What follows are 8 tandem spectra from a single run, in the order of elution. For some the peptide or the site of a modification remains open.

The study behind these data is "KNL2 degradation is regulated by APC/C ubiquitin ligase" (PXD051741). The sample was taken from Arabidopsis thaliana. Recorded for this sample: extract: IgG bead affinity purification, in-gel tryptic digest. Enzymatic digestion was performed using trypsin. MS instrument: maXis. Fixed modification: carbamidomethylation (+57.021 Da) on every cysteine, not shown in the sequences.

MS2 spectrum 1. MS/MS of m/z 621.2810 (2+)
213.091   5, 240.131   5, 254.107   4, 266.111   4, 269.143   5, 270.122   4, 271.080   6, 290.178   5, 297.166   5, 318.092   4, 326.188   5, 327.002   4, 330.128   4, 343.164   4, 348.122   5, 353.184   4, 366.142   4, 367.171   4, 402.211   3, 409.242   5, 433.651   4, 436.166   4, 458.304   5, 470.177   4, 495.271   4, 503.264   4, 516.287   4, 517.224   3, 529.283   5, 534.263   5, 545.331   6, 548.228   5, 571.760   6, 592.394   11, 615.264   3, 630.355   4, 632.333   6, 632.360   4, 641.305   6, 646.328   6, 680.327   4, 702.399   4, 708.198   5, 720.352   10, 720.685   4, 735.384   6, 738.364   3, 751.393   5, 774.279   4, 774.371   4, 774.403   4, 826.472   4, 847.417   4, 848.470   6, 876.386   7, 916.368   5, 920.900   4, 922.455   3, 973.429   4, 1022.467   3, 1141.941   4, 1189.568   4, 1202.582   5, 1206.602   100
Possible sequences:
1. SDDEYSVIADK (confidence 90%)
Intensity explained: 5%
Peak identities: b3 at 318.092 | y5 at 545.331 | y6 at 632.360 | y9-NH3 at 1022.467

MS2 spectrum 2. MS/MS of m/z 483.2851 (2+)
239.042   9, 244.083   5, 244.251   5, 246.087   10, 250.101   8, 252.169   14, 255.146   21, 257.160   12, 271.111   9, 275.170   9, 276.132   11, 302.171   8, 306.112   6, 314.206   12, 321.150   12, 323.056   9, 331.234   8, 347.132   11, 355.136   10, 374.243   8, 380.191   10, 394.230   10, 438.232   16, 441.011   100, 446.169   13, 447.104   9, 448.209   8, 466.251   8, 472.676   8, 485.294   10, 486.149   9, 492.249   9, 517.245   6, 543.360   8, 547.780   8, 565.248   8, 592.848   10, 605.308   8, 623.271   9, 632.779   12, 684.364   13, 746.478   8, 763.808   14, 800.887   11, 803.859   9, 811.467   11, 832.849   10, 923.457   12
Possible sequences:
1. TLSILYQK (confidence 90%)
Intensity explained: 8%
Peak identities: y2-H2O at 257.160 | y2 at 275.170 | b3 at 302.171 | y3 at 438.232

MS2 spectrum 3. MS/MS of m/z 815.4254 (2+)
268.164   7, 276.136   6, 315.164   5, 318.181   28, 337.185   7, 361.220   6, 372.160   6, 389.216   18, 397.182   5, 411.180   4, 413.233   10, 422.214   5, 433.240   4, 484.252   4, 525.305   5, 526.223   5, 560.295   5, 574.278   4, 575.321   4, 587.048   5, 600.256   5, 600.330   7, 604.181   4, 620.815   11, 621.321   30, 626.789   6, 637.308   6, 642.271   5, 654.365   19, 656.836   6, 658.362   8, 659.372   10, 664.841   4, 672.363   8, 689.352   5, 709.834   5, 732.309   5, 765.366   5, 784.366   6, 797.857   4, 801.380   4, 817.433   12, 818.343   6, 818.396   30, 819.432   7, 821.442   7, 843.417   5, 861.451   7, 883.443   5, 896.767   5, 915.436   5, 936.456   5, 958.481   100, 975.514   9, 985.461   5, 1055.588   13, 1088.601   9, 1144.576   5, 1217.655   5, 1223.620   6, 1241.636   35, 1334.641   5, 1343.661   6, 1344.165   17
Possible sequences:
1. LGFAPSVPDSPVSAGTK (confidence 90%)
Intensity explained: 46%
Taxon: Arabidopsis thaliana
Peak identities: internal VSAG at 315.164 | b3 at 318.181 | a4 at 361.220 | b4 at 389.216 | y9-H2O++ at 422.214 | y13++ at 621.321 | b7-H2O at 654.365 | y14++ at 656.836 | y7 at 659.372 | b7 at 672.363 | y9-H2O at 843.417 | y10 at 958.481 | y12 at 1144.576 | y13-H2O at 1223.620 | y13 at 1241.636

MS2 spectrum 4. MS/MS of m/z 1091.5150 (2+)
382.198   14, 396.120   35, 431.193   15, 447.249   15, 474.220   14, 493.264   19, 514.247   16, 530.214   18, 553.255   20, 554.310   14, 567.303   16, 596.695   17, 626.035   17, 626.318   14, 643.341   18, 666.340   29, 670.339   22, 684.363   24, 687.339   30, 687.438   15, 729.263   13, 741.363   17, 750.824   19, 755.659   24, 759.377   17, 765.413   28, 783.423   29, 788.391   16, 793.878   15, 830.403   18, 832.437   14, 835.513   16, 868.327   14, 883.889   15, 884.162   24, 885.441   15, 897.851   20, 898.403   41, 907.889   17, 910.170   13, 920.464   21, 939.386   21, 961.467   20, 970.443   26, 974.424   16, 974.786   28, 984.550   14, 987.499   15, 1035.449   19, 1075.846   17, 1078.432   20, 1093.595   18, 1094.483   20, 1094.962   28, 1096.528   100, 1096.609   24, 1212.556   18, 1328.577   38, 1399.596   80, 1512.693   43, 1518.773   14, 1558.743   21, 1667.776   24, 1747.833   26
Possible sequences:
1. ELGDVGVIADANESFTQSSSR (confidence 90%)
Intensity explained: 22%
Peak identities: b5 at 514.247 | b6-H2O at 553.255 | b7 at 670.339 | b8-H2O at 765.413 | b8 at 783.423 | y19-H2O++ at 961.467 | y19++ at 970.443 | y12 at 1328.577 | y13 at 1399.596 | y14 at 1512.693

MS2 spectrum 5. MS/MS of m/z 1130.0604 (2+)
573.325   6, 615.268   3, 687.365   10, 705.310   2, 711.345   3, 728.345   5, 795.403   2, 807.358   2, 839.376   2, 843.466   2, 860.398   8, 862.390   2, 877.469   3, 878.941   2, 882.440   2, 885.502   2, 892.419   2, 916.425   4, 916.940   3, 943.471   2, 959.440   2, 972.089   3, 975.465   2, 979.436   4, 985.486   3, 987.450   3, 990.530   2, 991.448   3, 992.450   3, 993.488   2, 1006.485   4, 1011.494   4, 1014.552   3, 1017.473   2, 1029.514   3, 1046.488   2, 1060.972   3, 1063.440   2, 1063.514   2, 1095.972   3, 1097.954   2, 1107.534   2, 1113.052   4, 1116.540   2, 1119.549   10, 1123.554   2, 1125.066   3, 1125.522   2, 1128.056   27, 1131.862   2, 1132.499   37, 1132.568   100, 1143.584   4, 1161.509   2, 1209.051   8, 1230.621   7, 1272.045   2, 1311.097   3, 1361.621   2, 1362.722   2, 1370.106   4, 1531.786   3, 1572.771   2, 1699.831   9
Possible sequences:
1. EVEEQISTLSEEVVNPTVEK (confidence 90%)
Intensity explained: 16%
Peak identities: y5 at 573.325 | b5 at 615.268 | y6 at 687.365 | b6 at 728.345 | y8 at 885.502 | b8 at 916.425 | b9-H2O at 1011.494 | y9 at 1014.552 | b9 at 1029.514 | b10 at 1116.540 | y10 at 1143.584 | y11 at 1230.621 | y14 at 1531.786 | b14 at 1572.771

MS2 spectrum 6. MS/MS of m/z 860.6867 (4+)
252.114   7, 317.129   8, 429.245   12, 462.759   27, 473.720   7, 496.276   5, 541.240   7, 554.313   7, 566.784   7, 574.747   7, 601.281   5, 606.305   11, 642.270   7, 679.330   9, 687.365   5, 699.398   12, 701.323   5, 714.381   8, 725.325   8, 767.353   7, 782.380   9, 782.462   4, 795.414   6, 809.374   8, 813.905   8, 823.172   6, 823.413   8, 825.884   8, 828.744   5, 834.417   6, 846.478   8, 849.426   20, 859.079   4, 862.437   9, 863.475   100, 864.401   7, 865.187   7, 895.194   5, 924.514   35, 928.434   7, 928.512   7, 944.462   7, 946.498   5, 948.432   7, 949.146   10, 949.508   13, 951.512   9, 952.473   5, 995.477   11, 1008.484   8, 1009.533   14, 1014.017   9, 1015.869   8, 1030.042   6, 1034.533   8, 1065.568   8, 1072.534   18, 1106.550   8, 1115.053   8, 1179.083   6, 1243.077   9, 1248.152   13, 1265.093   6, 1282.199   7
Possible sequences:
1. HSDNELLHWM[Oxidation]VALDGKPLASGEVPLDVAPQGK (confidence 60%)
Peak identities: y4 at 429.245 | y9++ at 462.759 | b8++ at 473.720 | y7 at 714.381 | b12++ at 725.325 | b7 at 809.374 | y9 at 924.514 | b8-H2O at 928.434 | b19++ at 1072.534

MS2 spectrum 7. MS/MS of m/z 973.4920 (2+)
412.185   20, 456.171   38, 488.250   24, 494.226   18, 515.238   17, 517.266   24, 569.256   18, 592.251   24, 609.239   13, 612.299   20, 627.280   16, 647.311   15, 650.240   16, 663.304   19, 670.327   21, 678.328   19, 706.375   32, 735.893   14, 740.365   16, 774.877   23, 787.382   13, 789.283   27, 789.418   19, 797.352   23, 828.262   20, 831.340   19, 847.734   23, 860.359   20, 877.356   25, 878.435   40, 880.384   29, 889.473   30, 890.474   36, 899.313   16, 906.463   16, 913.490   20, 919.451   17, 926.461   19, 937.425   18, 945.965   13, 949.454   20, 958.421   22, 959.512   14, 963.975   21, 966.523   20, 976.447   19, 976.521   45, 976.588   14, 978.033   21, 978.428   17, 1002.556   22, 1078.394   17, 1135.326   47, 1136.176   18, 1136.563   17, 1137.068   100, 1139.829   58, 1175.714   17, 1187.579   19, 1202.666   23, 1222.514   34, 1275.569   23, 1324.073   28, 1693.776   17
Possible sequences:
1. AENSDLNSLITTAVAAAER (confidence 90%)
Intensity explained: 8%
Taxon: Arabidopsis thaliana
Peak identities: y5 at 517.266 | b8 at 831.340 | y9 at 889.473 | y10 at 1002.556 | y12 at 1202.666

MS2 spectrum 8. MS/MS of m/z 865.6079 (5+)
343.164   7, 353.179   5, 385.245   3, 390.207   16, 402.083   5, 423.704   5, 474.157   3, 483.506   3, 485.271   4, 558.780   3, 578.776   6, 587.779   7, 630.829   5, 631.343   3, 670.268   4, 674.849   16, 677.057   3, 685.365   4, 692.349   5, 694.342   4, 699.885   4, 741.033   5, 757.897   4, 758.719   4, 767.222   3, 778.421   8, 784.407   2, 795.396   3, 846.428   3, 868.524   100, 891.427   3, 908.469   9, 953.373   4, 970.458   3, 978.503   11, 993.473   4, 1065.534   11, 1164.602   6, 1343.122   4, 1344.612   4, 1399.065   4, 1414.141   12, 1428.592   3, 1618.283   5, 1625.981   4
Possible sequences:
1. HLLHAEEGTWLNIDGFHMGIGGDDSWSPSVSAEFQLSAGR (confidence 60%)
Peak identities: internal NID at 343.164 | y4 at 390.207 | b10-H2O++ at 578.776 | b10++ at 587.779 | y6 at 631.343 | y13++ at 674.849 | b12-H2O++ at 692.349 | b13++ at 757.897 | y7 at 778.421 | b9-H2O at 970.458 | y9 at 978.503 | y10 at 1065.534 | y11 at 1164.602 | b25-H2O++ at 1343.122